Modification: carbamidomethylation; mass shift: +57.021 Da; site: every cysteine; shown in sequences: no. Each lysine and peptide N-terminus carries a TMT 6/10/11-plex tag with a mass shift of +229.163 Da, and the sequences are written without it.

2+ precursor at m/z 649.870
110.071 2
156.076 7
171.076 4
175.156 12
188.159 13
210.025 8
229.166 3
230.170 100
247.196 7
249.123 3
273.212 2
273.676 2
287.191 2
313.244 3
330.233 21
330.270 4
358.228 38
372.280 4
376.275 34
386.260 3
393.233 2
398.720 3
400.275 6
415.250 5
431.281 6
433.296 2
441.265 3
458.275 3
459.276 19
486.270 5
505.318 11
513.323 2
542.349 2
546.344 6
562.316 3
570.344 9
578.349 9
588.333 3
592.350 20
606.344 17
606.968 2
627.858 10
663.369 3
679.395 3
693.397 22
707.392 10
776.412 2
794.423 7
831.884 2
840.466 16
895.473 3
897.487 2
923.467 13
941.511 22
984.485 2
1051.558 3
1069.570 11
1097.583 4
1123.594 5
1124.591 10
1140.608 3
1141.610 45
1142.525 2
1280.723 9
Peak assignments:
376.275 y1 +K
505.318 y2 +E
592.350 y3 +S
693.397 y4 +T
840.466 y5 +F
941.511 y6 +T
358.228 b1 +Q
459.276 b2 +T
606.344 b3 +F
707.392 b4 +T
794.423 b5 +S
923.467 b6 +E
441.265 b2-H2O
588.333 b3-H2O
776.412 b5-H2O
330.233 a1
431.281 a2
578.349 a3
679.395 a4
895.473 a6
249.123 int(TF)
230.170 tag ion
Match: QTFTSEK
Reliability: high, 99%
PTMs: only the fixed ones
Explained intensity: 61%
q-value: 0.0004
Protein's organism: Mus musculus
Observed mass: 1297.725 Da
Residues the ladder does not order: none

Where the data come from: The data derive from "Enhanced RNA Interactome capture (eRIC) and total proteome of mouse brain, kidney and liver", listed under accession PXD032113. Species sampled: Mus musculus. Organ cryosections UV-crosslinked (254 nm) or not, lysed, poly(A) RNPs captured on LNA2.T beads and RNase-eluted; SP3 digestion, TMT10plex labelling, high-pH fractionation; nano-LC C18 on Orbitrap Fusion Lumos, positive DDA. The sample: strain: C57BL/6J; genotype: wild type. Enzyme used for proteolysis: trypsin. Source instrument: Orbitrap Fusion Lumos.